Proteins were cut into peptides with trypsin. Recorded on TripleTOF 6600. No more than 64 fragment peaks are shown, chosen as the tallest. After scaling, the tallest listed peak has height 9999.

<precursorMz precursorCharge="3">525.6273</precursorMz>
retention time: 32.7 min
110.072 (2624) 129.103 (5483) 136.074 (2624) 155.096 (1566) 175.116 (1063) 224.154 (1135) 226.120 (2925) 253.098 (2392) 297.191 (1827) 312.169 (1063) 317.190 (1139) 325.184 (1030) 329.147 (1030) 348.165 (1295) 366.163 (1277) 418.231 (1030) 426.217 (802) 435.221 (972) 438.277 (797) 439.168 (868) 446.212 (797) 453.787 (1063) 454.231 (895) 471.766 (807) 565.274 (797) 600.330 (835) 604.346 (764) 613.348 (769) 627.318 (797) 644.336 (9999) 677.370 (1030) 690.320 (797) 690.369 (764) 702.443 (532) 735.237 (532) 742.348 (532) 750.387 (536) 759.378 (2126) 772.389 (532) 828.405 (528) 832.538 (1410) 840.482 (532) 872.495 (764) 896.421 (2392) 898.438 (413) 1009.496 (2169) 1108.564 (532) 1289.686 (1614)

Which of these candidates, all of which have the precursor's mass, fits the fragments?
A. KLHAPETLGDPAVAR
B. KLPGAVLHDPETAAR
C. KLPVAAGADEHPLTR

B, which is KLPGAVLHDPETAAR. Matched ions (b and y): 1 for A, 7 for B and 1 for C.

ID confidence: 99%
Peak annotations: 110.07 [H immonium], 175.12 [y1], 317.19 [y3], 325.18 [int. PGAV], 418.23 [y4], 627.32 [y6-17], 644.34 [y6], 742.35 [y7-17], 759.38 [y7], 896.42 [y8], 1009.50 [y9], 1108.56 [y10]